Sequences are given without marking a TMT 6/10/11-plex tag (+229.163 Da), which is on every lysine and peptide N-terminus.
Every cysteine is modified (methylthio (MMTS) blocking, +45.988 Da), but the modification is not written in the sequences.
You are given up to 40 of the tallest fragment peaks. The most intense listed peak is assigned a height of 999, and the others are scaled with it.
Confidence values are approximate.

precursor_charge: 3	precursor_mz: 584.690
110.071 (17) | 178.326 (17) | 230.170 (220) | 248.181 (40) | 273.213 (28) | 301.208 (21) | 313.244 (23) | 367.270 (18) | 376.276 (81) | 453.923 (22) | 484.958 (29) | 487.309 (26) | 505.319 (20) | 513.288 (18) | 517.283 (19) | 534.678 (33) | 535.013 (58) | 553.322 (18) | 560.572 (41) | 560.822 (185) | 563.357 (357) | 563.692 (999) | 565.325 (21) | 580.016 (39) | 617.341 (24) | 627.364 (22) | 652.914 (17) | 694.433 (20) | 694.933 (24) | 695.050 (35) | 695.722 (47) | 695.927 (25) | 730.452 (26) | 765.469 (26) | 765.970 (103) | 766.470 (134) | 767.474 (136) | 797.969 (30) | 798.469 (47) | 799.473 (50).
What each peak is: y_1 = 376.28; y_2^2+ = 367.27; y_7^2+ = 652.91; b_1 = 301.21; b_3-CH4SO = 513.29; a_1 = 273.21; parent-CH4SO^3+ = 563.36; whole tag = 230.17
Top candidate: AM[Oxidation]EIISEKK
Chance of being right: 0.90
Monoisotopic mass: 1751.0471 Da | Bond coverage: 4 of 8 | From protein: Nebulin (Neb, A0A571BF58) | Residues whose order the peaks leave open: E3-E7

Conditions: Sample: Mus musculus. Enzyme: trypsin. Recorded on Orbitrap Fusion Lumos.